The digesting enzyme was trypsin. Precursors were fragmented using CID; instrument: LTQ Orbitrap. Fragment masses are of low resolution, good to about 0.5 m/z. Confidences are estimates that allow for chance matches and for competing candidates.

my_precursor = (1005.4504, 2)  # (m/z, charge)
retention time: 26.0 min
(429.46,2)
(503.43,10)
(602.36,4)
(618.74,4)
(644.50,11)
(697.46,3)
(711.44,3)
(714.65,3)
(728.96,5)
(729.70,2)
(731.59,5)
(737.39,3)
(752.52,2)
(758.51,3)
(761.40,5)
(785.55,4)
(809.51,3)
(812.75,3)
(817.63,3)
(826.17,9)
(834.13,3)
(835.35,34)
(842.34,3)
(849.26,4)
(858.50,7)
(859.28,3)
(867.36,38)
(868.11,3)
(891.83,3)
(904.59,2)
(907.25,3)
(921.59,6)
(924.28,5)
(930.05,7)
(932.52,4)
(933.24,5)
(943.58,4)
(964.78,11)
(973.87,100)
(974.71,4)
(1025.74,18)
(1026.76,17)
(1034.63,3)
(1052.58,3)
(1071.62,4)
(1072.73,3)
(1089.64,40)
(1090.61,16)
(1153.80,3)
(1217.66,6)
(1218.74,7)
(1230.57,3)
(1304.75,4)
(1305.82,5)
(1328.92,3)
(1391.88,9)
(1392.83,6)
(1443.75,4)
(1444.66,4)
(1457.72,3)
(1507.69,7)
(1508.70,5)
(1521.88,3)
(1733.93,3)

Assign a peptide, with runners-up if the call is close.
YNPDESSKPNM[+15.9949]IDAATLK (0.98)

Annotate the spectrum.
1089.64,y10
867.36,y16(2+)
1090.61,y10 iso1
503.43,y5
1391.88,y13
1507.69,b13
1217.66,y11
921.59,b8
731.59,y7
1508.70,b13 iso1
1304.75,y12
602.36,b5-NH3
1071.62,y10-H2O
1733.93,b16-NH3
714.65,y7-NH3
904.59,b8-NH3

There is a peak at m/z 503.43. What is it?
mz=503.43; ion=y5; description=the last 5 residues (AATLK), charge 1+

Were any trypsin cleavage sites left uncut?
No site was missed.

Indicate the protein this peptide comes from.
Fibrinogen gamma chain (FGG, P02679), residues 94 to 111.

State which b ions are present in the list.
b8 and b13.